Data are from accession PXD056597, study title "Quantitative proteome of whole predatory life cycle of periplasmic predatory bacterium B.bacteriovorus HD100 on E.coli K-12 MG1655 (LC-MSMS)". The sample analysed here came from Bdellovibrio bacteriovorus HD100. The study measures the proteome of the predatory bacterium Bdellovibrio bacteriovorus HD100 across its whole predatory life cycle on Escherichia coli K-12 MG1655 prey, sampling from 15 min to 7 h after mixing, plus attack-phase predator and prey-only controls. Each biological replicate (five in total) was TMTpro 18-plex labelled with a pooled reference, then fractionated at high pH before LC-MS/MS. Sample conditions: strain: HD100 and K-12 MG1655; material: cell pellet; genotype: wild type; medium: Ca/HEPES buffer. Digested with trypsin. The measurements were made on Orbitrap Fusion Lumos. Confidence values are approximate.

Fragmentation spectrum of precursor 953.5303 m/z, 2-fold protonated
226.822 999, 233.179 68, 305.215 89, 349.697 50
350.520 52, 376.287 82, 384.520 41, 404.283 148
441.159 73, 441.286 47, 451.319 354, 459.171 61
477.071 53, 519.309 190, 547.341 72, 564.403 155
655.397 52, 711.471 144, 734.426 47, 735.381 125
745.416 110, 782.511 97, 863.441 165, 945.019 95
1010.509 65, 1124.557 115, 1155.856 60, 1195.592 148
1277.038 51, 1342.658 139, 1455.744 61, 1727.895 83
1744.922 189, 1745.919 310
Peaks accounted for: 451.319 [y1 +K(+304.21)], 564.403 [y2 +I], 711.471 [y3 +F], 782.511 [y4 +A], 404.283 [b1 +(+304.21)-V], 519.309 [b2 +D], 735.381 [b4 +SE], 863.441 [b5 +Q], 1010.509 [b6 +F], 1124.557 [b7 +N], 1195.592 [b8 +A], 1342.658 [b9 +F], 1455.744 [b10 +I], 376.287 [a1], 945.019 [p-NH3++], 305.215 [whole tag]
Leading candidate: (+304.21)-VDSEQFNAFIK(+304.21), high, 99%
PTMs: a TMTpro tag on the N-terminus and a TMTpro tag on K11
Theoretical neutral mass: 1905.0493 Da
Precursor mass error: -1.7 ppm
Share of listed intensity explained: 47%
Backbone bonds with an ion: 9 of 10
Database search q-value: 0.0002
Source protein: Fido domain-containing protein (Bd2033, Q6MLH7)
Residues the ladder does not order: S3-E4